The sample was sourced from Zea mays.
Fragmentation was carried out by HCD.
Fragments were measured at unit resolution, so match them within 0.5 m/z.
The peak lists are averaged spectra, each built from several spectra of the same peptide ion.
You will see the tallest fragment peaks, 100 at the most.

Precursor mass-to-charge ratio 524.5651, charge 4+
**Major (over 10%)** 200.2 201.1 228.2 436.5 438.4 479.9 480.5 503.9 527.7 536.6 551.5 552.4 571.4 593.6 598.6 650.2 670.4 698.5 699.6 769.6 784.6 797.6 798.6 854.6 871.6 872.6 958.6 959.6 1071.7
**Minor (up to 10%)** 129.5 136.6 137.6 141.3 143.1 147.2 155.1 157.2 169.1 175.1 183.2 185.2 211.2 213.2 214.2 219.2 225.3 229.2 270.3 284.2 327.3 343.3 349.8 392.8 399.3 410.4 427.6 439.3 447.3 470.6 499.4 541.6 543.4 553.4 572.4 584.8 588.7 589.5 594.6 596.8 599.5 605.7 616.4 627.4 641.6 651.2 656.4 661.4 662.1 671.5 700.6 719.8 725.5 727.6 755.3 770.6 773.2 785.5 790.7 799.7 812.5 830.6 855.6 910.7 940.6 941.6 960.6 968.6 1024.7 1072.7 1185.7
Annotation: y1 +K = 147.2; y3 +PV = 343.3; y4 +R = 499.4; y5 +V = 598.6; y6 +E = 727.6; y7 +G = 784.6; y8 +S = 871.6; y8++ = 436.5; y9 +S = 958.6; y9++ = 479.9; y10 +I = 1071.7; y10++ = 536.6; y11 +N = 1185.7; y11++ = 593.6; y12++ +I = 650.2; y14++ +FV = 773.2; b2 +RI = 270.3; b4 +PA = 438.4; b5 +L = 551.5; b6 +F = 698.5; b6++ = 349.8; b7 +V = 797.6; b7++ = 399.3; b8 +I = 910.7; b9 +N = 1024.7; y2-H2O = 228.2; y8-NH3 = 854.6; y9-H2O = 940.6; b9-H2O++ = 503.9; a7 = 769.6; b4 iso1 = 439.3; b5 iso1 = 552.4; y5 iso1 = 599.5; y7 iso1 = 785.5; b7 iso1 = 798.6; y8-NH3 iso1 = 855.6; y8 iso1 = 872.6; y9 iso1 = 959.6; y10 iso1 = 1072.7
Ranked matches:
1. RIPALFVINISSGEVRPVK (99%)
Modifications: none
Share of listed intensity explained: 63%
Cleavages seen: 15 of 18
Order not fixed by the main ion series: R1-I2, P3-A4, P17-V18